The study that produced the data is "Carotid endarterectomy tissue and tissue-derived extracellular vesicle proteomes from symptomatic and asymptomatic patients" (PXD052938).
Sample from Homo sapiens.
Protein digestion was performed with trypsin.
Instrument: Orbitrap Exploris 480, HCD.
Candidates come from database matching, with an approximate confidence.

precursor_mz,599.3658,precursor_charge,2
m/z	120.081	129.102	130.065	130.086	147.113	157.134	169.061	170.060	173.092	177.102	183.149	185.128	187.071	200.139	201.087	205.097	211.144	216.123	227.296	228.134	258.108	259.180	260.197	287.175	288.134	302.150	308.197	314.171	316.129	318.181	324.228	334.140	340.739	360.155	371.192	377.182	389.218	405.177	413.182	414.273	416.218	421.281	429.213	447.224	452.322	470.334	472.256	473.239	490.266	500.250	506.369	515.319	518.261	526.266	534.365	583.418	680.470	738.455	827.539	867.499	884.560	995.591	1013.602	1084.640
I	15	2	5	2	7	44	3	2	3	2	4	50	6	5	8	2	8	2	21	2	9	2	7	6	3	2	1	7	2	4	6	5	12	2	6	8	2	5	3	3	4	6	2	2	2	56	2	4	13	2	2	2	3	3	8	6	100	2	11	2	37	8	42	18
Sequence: LAEGFPLPLLK
Probability correct: 99%
Also possible: none
Modifications: none
Formula: C59H96N12O14
Error: +0.1 ppm
Explained intensity: 86%
Backbone bonds with an ion: 9 of 10
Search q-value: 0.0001
Species: Homo sapiens
Order not shown by the fragments: P8-L9
Ions assigned: 147.113 is y1, 260.197 is y2, 470.334 is y4, 583.418 is y5, 680.470 is y6, 340.739 is y6(2+), 827.539 is y7, 414.273 is y7(2+), 884.560 is y8, 1013.602 is y9, 1084.640 is y10, 185.128 is b2, 314.171 is b3, 371.192 is b4, 518.261 is b5, 129.102 is y1-H2O, 130.086 is y1-NH3, 452.322 is y4-H2O, 995.591 is y9-H2O, 500.250 is b5-H2O, 157.134 is a2, 490.266 is a5, 169.061 is EG-H2O internal, 173.092 is AE-CO internal, 177.102 is GF-CO internal, 183.149 is PL-CO internal, 187.071 is EG internal, 201.087 is AE internal, 205.097 is GF internal, 211.144 is PL internal, 258.108 is AEG internal, 302.150 is GFP internal, 308.197 is PLP internal, 316.129 is EGF-H2O internal, 324.228 is LPL internal, 334.140 is EGF internal, 405.177 is AEGF internal, 421.281 is PLPL internal, 534.365 is PLPLL internal, 120.081 is immonium F